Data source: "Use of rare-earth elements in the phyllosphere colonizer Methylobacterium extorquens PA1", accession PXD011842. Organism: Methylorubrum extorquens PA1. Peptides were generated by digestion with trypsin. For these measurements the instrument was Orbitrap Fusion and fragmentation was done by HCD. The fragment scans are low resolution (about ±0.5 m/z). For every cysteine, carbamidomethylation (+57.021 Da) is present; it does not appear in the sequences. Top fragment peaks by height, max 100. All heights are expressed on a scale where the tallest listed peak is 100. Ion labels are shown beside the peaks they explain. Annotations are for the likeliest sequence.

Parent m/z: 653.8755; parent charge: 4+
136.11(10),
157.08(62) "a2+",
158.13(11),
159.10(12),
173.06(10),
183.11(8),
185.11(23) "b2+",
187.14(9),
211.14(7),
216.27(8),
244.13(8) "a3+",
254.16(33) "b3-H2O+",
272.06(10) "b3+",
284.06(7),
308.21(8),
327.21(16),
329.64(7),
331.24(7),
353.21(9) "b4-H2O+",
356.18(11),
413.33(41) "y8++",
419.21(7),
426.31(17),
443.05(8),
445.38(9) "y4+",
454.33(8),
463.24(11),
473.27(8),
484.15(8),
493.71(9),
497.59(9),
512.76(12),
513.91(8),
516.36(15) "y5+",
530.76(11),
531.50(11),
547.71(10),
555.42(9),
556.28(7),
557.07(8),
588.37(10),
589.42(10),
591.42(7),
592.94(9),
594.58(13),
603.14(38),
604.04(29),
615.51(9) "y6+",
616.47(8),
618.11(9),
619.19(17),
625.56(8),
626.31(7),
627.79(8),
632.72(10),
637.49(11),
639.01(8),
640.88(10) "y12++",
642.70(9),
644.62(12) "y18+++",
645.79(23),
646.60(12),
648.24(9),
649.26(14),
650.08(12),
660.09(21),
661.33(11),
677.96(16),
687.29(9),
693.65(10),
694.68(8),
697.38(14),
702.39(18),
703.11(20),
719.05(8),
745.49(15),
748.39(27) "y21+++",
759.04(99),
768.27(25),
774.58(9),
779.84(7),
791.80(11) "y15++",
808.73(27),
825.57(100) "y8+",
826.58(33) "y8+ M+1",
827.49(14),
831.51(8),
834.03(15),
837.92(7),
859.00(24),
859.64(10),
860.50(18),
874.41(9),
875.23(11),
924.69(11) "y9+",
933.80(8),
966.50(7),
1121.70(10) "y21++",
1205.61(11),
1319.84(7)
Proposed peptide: AISVPTLVLHGEDDQIVPIVAAARK 99%
PTMs: none; Monoisotopic mass: 2611.4697 Da; Precursor error: +1.2 ppm; Measured neutral mass: 2611.473 Da; Order not fixed by the main ion series: A1-I2, P5-L7, V8-H10, G11-D13, D14-I16, P18-I19, A22-K25